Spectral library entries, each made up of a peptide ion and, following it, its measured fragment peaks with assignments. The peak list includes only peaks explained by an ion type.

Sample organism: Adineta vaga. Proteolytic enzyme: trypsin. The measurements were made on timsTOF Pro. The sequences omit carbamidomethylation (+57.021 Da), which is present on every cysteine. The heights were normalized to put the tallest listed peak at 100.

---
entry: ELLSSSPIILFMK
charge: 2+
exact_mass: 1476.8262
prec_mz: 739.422
peaks:
  215.139: 10.6  # a2
  225.124: 4.8  # b2-H2O
  243.134: 29.7  # b2
  278.152: 6.7  # y2
  298.175: 8.1  # int SPI
  338.206: 18.7  # b3-H2O
  356.219: 19.4  # b3
  385.207: 4.5  # int SSPI
  431.270: 12.7  # y7(2+)
  437.312: 7.6  # int PIIL
  443.251: 17.2  # b4
  466.268: 6.8  # y8-NH3(2+)
  538.305: 51.1  # y4
  553.303: 4.2  # y10-NH3(2+)
  584.382: 9.0  # int PIILF
  599.303: 8.8  # b6-H2O
  609.851: 5.7  # y11-NH3(2+)
  617.316: 4.2  # b6
  651.390: 36.7  # y5
  666.393: 6.9  # y12-NH3(2+)
  764.471: 8.2  # y6
  809.437: 4.8  # b8-H2O
  827.456: 5.4  # b8
  861.526: 100.0  # y7
  940.532: 4.5  # b9
  948.558: 64.2  # y8
  1035.591: 63.3  # y9
  1104.610: 5.5  # y10-H2O
  1122.622: 94.9  # y10
  1235.705: 31.6  # y11
Probability correct: 0.99

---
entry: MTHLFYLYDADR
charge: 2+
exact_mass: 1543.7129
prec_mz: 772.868
peaks:
  223.157: 4.2  # int HL-CO
  239.115: 8.1  # int TH
  251.149: 8.2  # int HL
  273.118: 5.0  # y2-NH3
  342.162: 5.2  # a3
  352.147: 37.2  # b3-H2O
  352.198: 9.3  # int THL
  361.182: 18.5  # y3
  370.156: 80.6  # b3
  455.242: 5.7  # a4
  476.214: 9.0  # y4
  483.241: 50.8  # b4
  561.284: 3.4  # int HLFY
  602.315: 9.9  # a5
  612.293: 4.3  # b5-H2O
  630.307: 32.8  # b5
  639.275: 25.0  # y5
  656.822: 84.8  # y10(2+)
  707.346: 20.0  # y11(2+)
  752.359: 51.1  # y6
  763.864: 15.7  # p-H2O(2+)
  764.361: 17.2  # p-NH3(2+)
  765.378: 8.3  # a6
  793.374: 15.4  # b6
  906.457: 6.6  # b7
  915.419: 71.2  # y7
  1062.491: 100.0  # y8
  1175.575: 43.9  # y9
  1312.628: 3.3  # y10
Probability correct: 0.99